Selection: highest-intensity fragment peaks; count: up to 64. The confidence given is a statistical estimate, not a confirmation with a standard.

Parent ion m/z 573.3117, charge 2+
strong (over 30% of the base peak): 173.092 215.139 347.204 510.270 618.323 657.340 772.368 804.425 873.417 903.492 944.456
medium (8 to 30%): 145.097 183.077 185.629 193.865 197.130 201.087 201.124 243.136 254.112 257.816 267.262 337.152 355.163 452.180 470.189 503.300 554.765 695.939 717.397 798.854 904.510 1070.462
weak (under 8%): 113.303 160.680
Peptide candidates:
* EIVSVEVQSR 99%
Formula: C48H84N14O18 | Monoisotopic mass: 1144.6088 Da | Mass error: +0.0 ppm | Backbone bonds with an ion: 5 of 9 | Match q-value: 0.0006 | Species: Ferrimicrobium acidiphilum
Ions assigned:
618.323	y(5)
717.397	y(6)
804.425	y(7)
903.492	y(8)
243.136	b(2)
657.340	b(6)
215.139	a(2)
Another precursor seems to contribute: EAATDFYTAR, 2+, precursor 572.77. Ions: b(2) 201.087, y(3) 347.204, y(4) 510.270, y(6) 772.368, y(7) 873.417, y(8) 944.456

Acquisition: organism=Ferrimicrobium acidiphilum DSM 19497. Enzymatic digestion was performed using trypsin. MS instrument: Orbitrap Fusion | fragmentation: HCD.